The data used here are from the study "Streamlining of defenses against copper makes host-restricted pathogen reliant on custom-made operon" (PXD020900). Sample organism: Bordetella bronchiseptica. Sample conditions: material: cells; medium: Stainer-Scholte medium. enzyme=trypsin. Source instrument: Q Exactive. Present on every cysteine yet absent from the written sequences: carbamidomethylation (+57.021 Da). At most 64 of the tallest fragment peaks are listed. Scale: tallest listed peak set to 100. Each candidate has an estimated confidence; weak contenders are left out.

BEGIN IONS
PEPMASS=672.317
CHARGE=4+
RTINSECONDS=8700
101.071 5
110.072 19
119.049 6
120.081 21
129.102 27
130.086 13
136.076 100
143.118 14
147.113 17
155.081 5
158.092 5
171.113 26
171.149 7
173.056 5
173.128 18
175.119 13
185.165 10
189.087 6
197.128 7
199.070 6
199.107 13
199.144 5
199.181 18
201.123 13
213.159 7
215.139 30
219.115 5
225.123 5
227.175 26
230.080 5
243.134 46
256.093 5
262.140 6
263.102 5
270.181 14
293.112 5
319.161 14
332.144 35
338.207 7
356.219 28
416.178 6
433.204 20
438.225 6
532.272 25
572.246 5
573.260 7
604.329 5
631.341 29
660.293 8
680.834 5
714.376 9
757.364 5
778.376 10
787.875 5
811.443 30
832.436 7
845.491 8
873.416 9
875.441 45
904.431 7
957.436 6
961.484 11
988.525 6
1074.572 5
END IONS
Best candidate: FDTAHGKFPGTVTVDGDYM[Oxidation]VVNGDK (99%)
Mods: oxidation on M19
Chemical formula: C118H176N30O40S
Bonds covered: 12 of 24
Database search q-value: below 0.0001
Taxon: Bordetella bronchiseptica
Order taken from the database: F1-D2, T3-H5, G6-K7, P9-D17
Labelled peaks:
147.113	y1
262.140	y2
319.161	y3
433.204	y4
532.272	y5
631.341	y6
778.376	y7
263.102	b2
572.246	b5
757.364	b7
904.431	b8
873.416	b17++
129.102	y1-H2O
130.086	y1-NH3
416.178	y4-NH3
714.376	y7-CH4SO
110.072	immonium H
120.081	immonium F
136.076	immonium Y